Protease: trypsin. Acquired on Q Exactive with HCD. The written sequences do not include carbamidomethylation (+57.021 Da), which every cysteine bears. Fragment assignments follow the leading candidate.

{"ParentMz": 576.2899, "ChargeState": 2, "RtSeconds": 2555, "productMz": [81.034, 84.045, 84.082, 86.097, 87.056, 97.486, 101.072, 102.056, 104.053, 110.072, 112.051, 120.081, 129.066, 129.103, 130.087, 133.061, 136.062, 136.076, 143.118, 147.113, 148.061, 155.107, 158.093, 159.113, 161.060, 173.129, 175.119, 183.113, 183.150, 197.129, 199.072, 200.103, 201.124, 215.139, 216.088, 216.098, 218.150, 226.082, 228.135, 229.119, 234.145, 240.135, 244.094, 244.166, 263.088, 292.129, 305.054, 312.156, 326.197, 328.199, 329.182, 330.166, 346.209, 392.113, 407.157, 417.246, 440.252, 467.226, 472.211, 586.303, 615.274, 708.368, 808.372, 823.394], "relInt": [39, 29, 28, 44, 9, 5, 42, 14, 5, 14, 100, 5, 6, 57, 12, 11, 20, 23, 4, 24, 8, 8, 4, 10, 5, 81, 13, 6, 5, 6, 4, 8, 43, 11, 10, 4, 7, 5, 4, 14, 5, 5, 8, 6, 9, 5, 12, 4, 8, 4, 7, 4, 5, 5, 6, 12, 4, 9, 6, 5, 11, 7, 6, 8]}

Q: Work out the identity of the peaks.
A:
y1 +K 147.113
y2 +A 218.150
y3 +Q 346.209
y4 +A 417.246
y6 +YQ 708.368
y7 +D 823.394
b2 +SL 201.124
b3 +Q 329.182
y1-H2O 129.103
y1-NH3 130.087
y3-H2O 328.199
y8-H2O^2+ 467.226
b2-H2O 183.113
b3-NH3 312.156
a2 173.129
int. QDY 407.157
immonium Q-NH3 84.045
immonium K-NH3 84.082
immonium L/I 86.097
immonium Q 101.072
immonium Y 136.076

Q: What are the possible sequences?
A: SLQDYQAQAK
Certainty: 99%

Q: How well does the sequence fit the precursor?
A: From the calculated m/z, 576.2882, an error of +2.9 ppm follows.

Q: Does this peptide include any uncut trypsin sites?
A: None.

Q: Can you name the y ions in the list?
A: y1, y2, y3, y4, y6 and y7.

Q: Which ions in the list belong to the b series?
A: b2 and b3.